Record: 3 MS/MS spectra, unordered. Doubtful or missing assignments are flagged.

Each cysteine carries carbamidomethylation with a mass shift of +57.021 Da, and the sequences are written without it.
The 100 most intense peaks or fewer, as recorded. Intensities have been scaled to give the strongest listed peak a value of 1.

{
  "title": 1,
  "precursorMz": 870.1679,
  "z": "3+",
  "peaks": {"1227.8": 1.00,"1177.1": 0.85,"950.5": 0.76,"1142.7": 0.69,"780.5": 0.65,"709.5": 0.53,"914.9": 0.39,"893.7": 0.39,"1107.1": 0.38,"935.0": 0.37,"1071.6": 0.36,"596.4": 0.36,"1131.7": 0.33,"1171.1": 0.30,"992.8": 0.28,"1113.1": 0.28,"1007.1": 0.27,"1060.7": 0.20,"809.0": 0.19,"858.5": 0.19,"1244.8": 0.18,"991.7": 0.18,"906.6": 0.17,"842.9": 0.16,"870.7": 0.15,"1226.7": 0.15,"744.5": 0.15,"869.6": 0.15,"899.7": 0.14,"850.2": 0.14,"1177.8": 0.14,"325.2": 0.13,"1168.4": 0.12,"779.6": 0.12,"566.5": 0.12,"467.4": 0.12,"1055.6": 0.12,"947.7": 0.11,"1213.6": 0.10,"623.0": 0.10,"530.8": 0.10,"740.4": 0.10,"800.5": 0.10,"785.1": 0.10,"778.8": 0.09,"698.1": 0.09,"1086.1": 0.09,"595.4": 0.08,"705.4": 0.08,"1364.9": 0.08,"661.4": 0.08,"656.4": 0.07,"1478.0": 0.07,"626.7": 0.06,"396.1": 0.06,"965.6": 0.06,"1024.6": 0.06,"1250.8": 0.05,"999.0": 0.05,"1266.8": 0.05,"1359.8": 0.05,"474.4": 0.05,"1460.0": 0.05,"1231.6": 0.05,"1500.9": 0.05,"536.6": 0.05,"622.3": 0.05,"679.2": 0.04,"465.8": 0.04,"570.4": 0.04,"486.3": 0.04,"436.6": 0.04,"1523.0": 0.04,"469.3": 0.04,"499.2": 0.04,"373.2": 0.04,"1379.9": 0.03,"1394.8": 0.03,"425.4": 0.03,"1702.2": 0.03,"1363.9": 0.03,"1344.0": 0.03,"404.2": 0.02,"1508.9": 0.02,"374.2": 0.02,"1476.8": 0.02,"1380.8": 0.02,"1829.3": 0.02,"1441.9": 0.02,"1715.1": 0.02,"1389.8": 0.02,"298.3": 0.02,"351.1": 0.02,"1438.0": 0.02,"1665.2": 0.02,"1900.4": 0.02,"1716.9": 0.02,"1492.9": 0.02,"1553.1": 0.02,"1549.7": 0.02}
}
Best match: unknown
Observed mass: 2607.482 Da

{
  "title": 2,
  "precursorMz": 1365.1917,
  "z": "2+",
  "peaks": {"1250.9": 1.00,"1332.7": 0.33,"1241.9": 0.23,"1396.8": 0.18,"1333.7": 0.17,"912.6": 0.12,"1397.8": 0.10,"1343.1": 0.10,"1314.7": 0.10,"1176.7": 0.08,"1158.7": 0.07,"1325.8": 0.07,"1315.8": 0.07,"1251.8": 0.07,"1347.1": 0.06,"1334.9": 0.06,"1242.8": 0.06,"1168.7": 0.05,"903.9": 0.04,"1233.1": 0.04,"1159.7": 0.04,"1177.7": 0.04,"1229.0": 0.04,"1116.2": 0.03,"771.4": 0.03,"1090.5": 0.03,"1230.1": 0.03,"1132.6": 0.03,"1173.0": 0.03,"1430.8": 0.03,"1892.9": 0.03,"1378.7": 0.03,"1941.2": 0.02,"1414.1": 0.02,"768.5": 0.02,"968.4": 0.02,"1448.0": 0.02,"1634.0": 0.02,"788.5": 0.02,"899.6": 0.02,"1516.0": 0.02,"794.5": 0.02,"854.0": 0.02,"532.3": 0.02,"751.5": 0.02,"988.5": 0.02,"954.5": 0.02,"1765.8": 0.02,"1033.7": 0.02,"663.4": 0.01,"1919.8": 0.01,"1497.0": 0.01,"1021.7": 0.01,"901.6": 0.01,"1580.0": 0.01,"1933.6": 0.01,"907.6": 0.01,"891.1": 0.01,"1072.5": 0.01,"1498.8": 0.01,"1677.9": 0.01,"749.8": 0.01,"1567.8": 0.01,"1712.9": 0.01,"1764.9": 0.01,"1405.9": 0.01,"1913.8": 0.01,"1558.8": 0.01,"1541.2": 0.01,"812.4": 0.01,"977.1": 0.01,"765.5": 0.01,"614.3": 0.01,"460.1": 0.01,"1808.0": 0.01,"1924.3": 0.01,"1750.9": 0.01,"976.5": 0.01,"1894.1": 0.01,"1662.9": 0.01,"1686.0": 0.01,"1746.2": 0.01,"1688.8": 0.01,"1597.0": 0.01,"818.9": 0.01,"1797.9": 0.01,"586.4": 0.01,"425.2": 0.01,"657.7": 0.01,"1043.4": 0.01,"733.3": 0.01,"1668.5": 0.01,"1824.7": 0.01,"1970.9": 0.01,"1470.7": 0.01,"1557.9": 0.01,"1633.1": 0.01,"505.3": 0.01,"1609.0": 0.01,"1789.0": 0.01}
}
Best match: IDFSSILETFKDSLSQEQEVTRR with an M+1 precursor [0.90]
Monoisotopic mass: 2727.3715 Da
Protein match: Bacterial non-heme ferritin (ftnA, Q99SZ3)
Observed mass: 2728.369 Da (M+1 peak)
Residues whose order the peaks leave open: I1-D2, F3-E8, T9-D12, S13-L14, S15-E17, Q18-R23
Assigned peaks:
- 771.4: y(6)-NH3
- 912.6: y(15)++
- 1132.6: y(9)
- 1241.9: y(21)-H2O++
- 1250.9: y(21)++
- 1314.7: y(11)-H2O
- 1332.7: y(11)
- 1333.7: y(11) M+1
- 1378.7: b(12)-H2O
- 1396.8: b(12)
- 1397.8: b(12) M+1
- 1430.8: y(12)-NH3
- 1941.2: b(17)

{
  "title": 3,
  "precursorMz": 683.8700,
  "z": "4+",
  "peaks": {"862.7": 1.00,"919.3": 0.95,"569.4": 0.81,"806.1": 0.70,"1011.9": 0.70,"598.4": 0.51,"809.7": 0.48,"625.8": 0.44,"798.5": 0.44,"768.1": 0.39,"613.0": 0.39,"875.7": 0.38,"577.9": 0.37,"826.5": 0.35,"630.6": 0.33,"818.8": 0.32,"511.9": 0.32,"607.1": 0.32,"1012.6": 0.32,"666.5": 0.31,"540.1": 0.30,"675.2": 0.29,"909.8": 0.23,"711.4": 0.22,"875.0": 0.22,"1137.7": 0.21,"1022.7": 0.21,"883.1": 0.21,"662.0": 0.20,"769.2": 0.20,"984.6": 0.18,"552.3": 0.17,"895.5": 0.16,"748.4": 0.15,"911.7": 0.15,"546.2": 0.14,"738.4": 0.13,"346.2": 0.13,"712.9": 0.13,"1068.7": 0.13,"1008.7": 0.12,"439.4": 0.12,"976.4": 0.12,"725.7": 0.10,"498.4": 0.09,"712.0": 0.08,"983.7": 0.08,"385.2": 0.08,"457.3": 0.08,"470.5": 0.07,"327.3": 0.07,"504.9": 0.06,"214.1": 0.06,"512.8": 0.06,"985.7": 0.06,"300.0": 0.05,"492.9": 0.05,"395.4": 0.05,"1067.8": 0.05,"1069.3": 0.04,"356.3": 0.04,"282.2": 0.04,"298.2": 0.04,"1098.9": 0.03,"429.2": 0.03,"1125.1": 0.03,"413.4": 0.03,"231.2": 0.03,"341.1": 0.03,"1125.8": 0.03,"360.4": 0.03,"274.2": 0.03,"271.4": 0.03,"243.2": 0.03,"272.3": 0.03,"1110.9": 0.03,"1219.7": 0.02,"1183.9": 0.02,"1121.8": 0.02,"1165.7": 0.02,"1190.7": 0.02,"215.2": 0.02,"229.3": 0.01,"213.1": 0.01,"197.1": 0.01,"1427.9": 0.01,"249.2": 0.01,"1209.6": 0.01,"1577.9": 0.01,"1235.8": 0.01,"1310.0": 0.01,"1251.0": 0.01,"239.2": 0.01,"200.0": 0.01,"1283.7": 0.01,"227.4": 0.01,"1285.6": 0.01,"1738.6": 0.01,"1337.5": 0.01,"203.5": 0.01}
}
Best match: K(+8.01)FNSDASK(+8.01)EEGIVLTISADLPFAQK(+8.01) [0.99]
Monoisotopic mass: 2731.4495 Da
Protein match: Thiol peroxidase (tpx, A0A0H3K8R4)
Observed mass: 2731.451 Da
Residues whose order the peaks leave open: K1-S4, D5-I12, V13-L14, P21-K25
Assigned peaks:
- 243.2: b(4)++
- 300.0: y(5)++
- 356.3: y(6)++
- 457.3: a(4)
- 492.9: y(9)++
- 546.2: b(15)+++
- 598.4: y(5)
- 613.0: b(17)+++
- 662.0: b(12)++
- 711.4: y(6) or b(13)++
- 768.1: b(14)++
- 809.7: b(15)-H2O++
- 818.8: b(15)++
- 826.5: y(7)
- 875.0: b(16)++
- 909.8: b(17)-H2O++
- 984.6: y(9)
- 985.7: y(9) M+1
- 1011.9: b(19)++
- 1022.7: y(19)-H2O++

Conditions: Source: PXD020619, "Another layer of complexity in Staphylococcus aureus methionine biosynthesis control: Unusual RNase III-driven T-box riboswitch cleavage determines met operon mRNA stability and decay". Sample origin: Staphylococcus aureus subsp. aureus str. Newman. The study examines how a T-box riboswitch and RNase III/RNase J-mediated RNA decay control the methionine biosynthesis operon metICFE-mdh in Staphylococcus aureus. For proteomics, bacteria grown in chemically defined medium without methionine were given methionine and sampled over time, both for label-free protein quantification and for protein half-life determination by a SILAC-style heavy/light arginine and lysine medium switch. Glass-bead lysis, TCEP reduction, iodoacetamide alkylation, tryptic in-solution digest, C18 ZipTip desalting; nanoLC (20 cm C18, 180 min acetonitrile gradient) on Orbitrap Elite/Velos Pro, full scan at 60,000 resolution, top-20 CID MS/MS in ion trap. For digestion, trypsin was used. Fragment tolerance: 0.5 m/z.